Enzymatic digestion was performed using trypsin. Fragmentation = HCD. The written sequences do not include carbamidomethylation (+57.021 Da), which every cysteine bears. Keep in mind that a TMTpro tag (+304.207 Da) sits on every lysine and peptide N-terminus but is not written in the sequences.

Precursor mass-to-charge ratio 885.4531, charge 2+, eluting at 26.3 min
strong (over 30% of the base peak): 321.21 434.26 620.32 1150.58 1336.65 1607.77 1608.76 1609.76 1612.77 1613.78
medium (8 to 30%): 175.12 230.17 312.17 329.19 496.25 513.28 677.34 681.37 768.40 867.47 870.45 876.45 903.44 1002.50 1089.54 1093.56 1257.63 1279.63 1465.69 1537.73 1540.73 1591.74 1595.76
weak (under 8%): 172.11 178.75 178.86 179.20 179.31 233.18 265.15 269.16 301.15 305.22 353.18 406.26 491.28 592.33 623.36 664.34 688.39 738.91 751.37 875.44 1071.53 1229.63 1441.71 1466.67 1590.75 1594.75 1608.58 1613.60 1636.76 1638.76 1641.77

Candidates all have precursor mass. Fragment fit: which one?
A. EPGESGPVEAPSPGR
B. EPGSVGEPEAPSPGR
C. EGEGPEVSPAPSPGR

EGEGPEVSPAPSPGR, candidate C. Per candidate, the matched b and y ions number 8 for A, 8 for B and 19 for C.

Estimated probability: 0.99
Interpreted peaks: y1 = 175.12, y3 = 329.19, y5 = 513.28, y7 = 681.37, y8 = 768.40, y9 = 867.47, y11 = 1093.56, y12 = 1150.58, y13 = 1279.63, y14 = 1336.65, b1 = 434.26, b2 = 491.28, b3 = 620.32, b4 = 677.34, b6 = 903.44, b7 = 1002.50, b8 = 1089.54, b10 = 1257.63, b12 = 1441.71, y3-17 = 312.17, y5-17 = 496.25, y7-17 = 664.34, y8-17 = 751.37, b8-18 = 1071.53, a1 = 406.26, a3 = 592.33, a6 = 875.44, a10 = 1229.63, precursor-18^2 = 876.45, internal-SPAP = 353.18, tag ion = 305.22